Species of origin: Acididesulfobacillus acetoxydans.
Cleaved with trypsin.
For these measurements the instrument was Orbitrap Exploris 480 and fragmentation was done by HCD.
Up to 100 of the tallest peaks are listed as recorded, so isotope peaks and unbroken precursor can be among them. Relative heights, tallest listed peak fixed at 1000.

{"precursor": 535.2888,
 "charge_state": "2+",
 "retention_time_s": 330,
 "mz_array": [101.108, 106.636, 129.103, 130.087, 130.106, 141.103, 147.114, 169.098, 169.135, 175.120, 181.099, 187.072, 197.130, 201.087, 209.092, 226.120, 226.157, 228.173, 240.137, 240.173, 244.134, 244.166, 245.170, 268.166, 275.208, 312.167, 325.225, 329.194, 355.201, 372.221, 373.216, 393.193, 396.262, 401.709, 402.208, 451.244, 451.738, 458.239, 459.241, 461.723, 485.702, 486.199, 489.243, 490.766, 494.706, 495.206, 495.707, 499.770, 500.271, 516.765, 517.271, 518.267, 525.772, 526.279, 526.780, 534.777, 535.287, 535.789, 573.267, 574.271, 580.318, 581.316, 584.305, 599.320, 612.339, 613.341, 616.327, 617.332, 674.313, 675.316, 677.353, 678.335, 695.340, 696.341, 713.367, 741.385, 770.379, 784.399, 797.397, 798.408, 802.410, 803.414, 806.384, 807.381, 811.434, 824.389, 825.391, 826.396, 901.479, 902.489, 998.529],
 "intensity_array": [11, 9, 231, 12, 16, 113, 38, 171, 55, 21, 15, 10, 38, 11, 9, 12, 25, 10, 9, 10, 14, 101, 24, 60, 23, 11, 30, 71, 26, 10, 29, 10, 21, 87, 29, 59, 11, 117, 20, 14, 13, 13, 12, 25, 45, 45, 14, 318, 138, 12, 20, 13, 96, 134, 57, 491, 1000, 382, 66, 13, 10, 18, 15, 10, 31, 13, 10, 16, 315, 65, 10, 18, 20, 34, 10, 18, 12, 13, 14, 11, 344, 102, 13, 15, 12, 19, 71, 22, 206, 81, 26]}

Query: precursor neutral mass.
A neutral mass of 1068.563 Da follows from (m/z − 1.00728) × 2.

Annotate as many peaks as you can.
175.120 is y1 +R | 329.194 is y3 +GP | 458.239 is y4 +E | 573.267 is y5 +D | 674.313 is y6 +T | 802.410 is y7 +K | 401.709 is y7^2 | 901.479 is y8 +V | 451.244 is y8^2 | 998.529 is y9 +P | 499.770 is y9^2 | 169.098 is b2 +AP | 268.166 is b3 +V | 396.262 is b4 +K | 612.339 is b6 +TD | 741.385 is b7 +E | 312.167 is y3-17 | 784.399 is y7-18 | 393.193 is y7-17^2 | 490.766 is y9-18^2 | 141.103 is a2 | 240.173 is a3 | 526.279 is prec-18^2 | 535.287 is prec^2 | 169.135 is int PV-28 | 187.072 is int EG | 197.130 is int PV | 228.173 is int VK | 325.225 is int PVK | 101.108 is imm(K) | 402.208 is y7^2 iso1 | 459.241 is y4 iso1 | 500.271 is y9^2 iso1 | 526.780 is prec-18^2 iso1 | 535.789 is prec^2 iso1 | 574.271 is y5 iso1 | 613.341 is b6 iso1 | 675.316 is y6 iso1 | 803.414 is y7 iso1 | 902.489 is y8 iso1

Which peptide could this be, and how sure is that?
APVKTDEGPR (prob. 99%)

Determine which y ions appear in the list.
y1, y3, y4, y5, y6, y7, y8 and y9.

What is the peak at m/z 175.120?
The identity of the m/z 175.120 peak is y1: the last residue (R), charge 1+.

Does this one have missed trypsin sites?
1 missed: after K4.